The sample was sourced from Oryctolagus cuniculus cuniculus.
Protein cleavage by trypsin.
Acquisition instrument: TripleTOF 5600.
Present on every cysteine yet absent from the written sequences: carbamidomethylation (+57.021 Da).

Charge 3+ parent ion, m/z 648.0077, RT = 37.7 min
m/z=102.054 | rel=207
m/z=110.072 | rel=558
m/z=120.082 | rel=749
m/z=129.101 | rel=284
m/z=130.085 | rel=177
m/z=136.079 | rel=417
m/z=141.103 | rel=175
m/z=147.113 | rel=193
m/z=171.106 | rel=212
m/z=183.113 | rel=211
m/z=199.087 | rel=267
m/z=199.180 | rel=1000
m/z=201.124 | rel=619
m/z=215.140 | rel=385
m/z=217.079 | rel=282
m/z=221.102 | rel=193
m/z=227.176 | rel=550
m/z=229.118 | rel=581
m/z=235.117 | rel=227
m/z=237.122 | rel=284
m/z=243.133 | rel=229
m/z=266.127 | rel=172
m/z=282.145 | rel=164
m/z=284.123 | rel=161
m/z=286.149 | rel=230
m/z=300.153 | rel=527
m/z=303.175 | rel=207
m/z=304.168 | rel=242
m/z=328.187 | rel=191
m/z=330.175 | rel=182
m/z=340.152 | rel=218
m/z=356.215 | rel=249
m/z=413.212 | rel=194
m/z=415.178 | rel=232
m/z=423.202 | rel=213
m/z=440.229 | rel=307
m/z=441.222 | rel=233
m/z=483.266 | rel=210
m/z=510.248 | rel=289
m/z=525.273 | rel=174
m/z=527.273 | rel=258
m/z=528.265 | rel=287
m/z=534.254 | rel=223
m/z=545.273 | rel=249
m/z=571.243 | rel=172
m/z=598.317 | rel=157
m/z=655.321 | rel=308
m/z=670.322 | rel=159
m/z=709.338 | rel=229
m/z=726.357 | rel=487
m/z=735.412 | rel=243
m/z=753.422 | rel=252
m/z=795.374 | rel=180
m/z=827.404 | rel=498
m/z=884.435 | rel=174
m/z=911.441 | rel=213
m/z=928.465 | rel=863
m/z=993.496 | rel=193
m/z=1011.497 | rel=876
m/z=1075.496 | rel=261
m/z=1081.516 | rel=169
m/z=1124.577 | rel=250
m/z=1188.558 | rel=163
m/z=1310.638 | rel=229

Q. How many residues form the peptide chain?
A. 17 residues long.

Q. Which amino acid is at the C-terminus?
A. It is arginine (R).

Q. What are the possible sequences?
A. IIEVIDAIM[Oxidation]TTAQSHQR
How sure: 99%

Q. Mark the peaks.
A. Imm-E = 102.05; Imm-H = 110.07; a2 = 199.18; b2 = 227.18; y2-NH3 = 286.15; internal IDA = 300.15; y2 = 303.18; internal VID = 328.19; b3 = 356.22; y3-NH3 = 423.20; y3 = 440.23; y4-NH3 = 510.25; y4 = 527.27; y5 = 655.32; y6-NH3 = 709.34; y6 = 726.36; y7 = 827.40; b16²⁺ = 884.44; y8-NH3 = 911.44; y8 = 928.47; y9 = 1075.50; y10-CH4SO = 1124.58; y10 = 1188.56; y12-CH4SO = 1310.64

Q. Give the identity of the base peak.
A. m/z: 199.180 | Ion: a2 | Description: the first 2 residues (II), charge 1+, minus CO

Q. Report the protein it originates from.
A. ATP-dependent 6-phosphofructokinase, platelet type (PFKP, P47859), residues 194 to 210.

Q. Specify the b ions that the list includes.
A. b2, b3 and b16.

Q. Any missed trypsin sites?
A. No missed sites.